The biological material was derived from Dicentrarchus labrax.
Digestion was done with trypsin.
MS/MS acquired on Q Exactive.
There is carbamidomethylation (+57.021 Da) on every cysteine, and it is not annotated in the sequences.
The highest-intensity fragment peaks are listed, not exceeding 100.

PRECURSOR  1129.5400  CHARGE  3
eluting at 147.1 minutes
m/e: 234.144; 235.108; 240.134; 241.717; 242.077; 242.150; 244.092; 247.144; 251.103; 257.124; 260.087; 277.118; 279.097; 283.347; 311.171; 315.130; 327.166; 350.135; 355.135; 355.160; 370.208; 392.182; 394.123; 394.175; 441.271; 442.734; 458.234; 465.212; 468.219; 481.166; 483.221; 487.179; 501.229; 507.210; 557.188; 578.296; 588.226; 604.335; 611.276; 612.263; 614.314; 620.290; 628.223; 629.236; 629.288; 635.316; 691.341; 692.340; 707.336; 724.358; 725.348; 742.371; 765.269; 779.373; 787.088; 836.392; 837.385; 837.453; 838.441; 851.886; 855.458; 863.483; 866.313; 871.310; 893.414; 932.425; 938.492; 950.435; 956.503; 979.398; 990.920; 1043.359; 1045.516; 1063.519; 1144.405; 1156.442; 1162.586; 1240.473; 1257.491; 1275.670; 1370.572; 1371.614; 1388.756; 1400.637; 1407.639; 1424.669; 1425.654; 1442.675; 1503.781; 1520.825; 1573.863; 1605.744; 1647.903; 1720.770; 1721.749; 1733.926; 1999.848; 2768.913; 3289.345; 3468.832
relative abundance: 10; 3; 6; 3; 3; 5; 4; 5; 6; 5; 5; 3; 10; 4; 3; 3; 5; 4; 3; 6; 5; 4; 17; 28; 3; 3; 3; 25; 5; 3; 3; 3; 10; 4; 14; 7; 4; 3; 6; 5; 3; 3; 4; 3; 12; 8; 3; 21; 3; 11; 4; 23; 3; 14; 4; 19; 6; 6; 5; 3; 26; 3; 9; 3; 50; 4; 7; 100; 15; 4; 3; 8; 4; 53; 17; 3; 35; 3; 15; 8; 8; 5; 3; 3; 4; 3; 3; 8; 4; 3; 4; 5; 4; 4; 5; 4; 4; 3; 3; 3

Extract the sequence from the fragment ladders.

The precursor's neutral mass is 3385.598 Da, given m/z 1129.5400 and charge 3+.

Starting from water plus a proton (19.018), the y series reads from the C-terminus:
y2 234.144: +215.126 = tentatively K + S, order unknown
y3 394.175: +160.031 = C(+57.02)
y4 465.212: +71.037 = A
y5 578.296: +113.084 = L/I
y6 635.316: +57.020 = G
y7 692.340: +57.024 = G
y8 779.373: +87.033 = S
y9 836.392: +57.019 = G
y10 893.414: +57.022 = G
y11 950.435: +57.021 = G
y12 1063.519: +113.084 = L/I
y13 1162.586: +99.067 = V
y14 1275.670: +113.084 = L/I
y15 1388.756: +113.086 = L/I
y16 1503.781: +115.025 = D
From: last y ion; to: whole peptide (MH+); difference: 1882.82 = an unread stretch

Start at 1.007 (a proton) and follow the b series from the N-terminus:
b 260.087: +259.080 = tentatively C(+57.02) + V, or M + Q, order unknown
b 501.229: +241.142 = tentatively L/I + Q, order unknown
b 629.288: +128.059 = Q
b 742.371: +113.083 = L/I
b 855.458: +113.087 = L/I
b 956.503: +101.045 = T
b 1442.675: +486.172 = an unread stretch
b 1605.744: +163.069 = Y
b 1720.770: +115.026 = D

Between the cleavages of b 1720.770 and y 1503.781, by the precursor mass: 163.06 = Y

These steps get as far as [gap 259.080][gap 241.142]QLLT[gap 486.172]YDYDLLVLGGGSGGLAC[gap 215.126], leaving the gaps open. L stands for leucine or isoleucine, which have the same mass.

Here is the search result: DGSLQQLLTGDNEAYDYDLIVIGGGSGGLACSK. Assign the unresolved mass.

DGS weighs 259.080, for the gap of 259.080.
LQ weighs 241.143, for the gap of 241.142.
GDNEA weighs 486.171, for the gap of 486.172.
SK weighs 215.127, for the gap of 215.126.
Whole peptide: calculated 3385.598 Da, measured 3385.598.

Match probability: 99%
Matched peaks: 234.144 -> y2 | 235.108 -> internal AY | 242.077 -> b3-H2O | 242.150 -> internal LQ | 244.092 -> internal NE | 251.103 -> internal YD-CO | 257.124 -> internal QQ | 260.087 -> b3 | 279.097 -> internal YD | 315.130 -> internal NEA | 350.135 -> internal AYD | 355.160 -> b4-H2O | 370.208 -> internal LQQ | 392.182 -> internal YDL | 394.123 -> internal DYD | 394.175 -> y3 | 441.271 -> internal DLIV | 465.212 -> y4 | 483.221 -> b5-H2O | 501.229 -> b5 | 507.210 -> internal DYDL | 557.188 -> internal YDYD | 578.296 -> y5 | 611.276 -> b6-H2O | 612.263 -> b6-NH3 | 629.288 -> b6 | 635.316 -> y6 | 692.340 -> y7 | 724.358 -> b7-H2O | 725.348 -> b7-NH3 | 742.371 -> b7 | 779.373 -> y8 | 836.392 -> y9 | 837.453 -> b8-H2O | 855.458 -> b8 | 893.414 -> y10 | 932.425 -> y11-H2O | 938.492 -> b9-H2O | 950.435 -> y11 | 956.503 -> b9 | 1045.516 -> y12-H2O | 1063.519 -> y12 | 1162.586 -> y13 | 1275.670 -> y14 | 1388.756 -> y15 | 1424.669 -> b14-H2O | 1425.654 -> b14-NH3 | 1442.675 -> b14 | 1503.781 -> y16 | 1605.744 -> b15 | 1720.770 -> b16